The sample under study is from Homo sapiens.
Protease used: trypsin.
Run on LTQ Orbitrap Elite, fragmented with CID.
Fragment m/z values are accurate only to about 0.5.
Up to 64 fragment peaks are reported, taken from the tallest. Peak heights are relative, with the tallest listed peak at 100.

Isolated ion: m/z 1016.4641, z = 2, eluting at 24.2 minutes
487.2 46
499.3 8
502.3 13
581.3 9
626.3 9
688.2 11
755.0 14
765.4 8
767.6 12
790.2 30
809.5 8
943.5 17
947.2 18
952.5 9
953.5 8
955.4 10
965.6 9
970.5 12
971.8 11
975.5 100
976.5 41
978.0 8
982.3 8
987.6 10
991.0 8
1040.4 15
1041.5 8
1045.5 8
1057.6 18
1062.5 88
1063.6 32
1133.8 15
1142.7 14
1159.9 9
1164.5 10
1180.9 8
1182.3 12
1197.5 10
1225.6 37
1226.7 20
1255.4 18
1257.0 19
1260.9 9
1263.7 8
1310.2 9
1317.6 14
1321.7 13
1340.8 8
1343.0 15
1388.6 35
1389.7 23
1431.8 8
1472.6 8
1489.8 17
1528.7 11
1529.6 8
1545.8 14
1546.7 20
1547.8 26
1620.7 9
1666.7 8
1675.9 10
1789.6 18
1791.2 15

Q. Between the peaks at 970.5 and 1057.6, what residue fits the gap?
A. With a residue mass of 87.0, serine (S) matches the gap of 87.1.

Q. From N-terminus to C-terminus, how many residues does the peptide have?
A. Residue count: 17.

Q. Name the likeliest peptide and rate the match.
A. KNNEGTYYSPNYNPQSR
Confidence: confident, 99%
Close rivals: -

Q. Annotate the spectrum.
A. y4 487.2, b6-H2O 626.3, y16^2+ or b8-H2O 952.5, b8 970.5, y8 975.5, y8 isotope 976.5, b9-NH3 1040.4, b9-NH3 isotope 1041.5, y9-NH3 1045.5, b9 1057.6, y9 1062.5, y9 isotope 1063.6, y10 1225.6, y10 isotope 1226.7, y11 1388.6, y11 isotope 1389.7, b12 1431.8, y12-NH3 1472.6, y12 1489.8, y13-H2O or b13-NH3 1528.7, b13 1545.8, y13 1546.7, y14 1675.9